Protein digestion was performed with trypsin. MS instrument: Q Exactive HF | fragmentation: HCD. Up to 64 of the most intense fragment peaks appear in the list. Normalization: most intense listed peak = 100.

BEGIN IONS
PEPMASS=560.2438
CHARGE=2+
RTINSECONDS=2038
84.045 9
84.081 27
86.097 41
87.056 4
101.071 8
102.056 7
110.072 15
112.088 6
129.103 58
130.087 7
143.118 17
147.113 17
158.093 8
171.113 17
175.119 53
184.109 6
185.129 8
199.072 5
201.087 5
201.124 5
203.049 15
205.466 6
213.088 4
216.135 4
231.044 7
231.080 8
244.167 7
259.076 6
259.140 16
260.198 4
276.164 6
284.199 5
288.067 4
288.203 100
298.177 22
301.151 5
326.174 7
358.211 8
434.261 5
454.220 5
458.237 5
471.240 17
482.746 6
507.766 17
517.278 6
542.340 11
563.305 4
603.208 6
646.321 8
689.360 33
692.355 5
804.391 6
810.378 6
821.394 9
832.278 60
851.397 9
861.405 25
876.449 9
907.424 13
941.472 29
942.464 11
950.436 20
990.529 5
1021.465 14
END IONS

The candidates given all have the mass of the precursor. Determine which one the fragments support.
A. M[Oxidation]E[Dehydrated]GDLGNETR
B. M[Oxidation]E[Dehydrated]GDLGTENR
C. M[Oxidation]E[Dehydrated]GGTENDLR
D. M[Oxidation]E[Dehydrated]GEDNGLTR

M[Oxidation]E[Dehydrated]GGTENDLR, labeled C. Totals of matched b and y ions: 6 for A, 5 for B, 9 for C and 5 for D.

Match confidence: 90%
What each peak is: 288.203 [y2] | 832.278 [b8] | 175.119 [y1] | 86.097 [imm. L/I] | 861.405 [y8] | 84.045 [imm. E-H2O] | 231.080 [a2] | 158.093 [y1-NH3] | 646.321 [y5] | 102.056 [imm. E] | 259.076 [b2] | 603.208 [b6] | 804.391 [y7] | 112.088 [imm. R-NH3] | 517.278 [y4] | 87.056 [imm. N]